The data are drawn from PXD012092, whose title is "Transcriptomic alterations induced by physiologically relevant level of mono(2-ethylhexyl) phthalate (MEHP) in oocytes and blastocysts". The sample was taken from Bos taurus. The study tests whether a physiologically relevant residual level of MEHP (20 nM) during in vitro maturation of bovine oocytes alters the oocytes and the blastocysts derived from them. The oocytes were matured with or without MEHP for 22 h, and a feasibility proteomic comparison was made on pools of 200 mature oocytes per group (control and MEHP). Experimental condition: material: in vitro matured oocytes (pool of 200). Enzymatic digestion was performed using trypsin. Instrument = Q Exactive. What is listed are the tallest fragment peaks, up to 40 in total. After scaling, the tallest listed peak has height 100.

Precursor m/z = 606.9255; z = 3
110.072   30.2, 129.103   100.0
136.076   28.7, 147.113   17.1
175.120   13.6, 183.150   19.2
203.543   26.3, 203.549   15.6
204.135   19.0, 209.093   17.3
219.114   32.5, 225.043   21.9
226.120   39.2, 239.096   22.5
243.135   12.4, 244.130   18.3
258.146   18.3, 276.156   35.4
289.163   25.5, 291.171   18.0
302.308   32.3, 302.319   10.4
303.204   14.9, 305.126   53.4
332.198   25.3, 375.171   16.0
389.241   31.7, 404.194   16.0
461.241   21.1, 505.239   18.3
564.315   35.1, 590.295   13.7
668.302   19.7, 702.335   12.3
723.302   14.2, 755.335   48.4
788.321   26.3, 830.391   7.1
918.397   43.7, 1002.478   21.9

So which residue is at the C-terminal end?
Arginine, symbol R.

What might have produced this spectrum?
1. DKMMNGSHYSYSENR (very strong, 99%)

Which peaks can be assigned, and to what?
110.072 [immonium H], 136.076 [immonium Y], 175.120 [y1], 226.120 [b2-H2O], 244.130 [b2], 289.163 [y2], 375.171 [b3], 505.239 [y4], 668.302 [y5], 755.335 [y6], 788.321 [y13 2+], 918.397 [y7]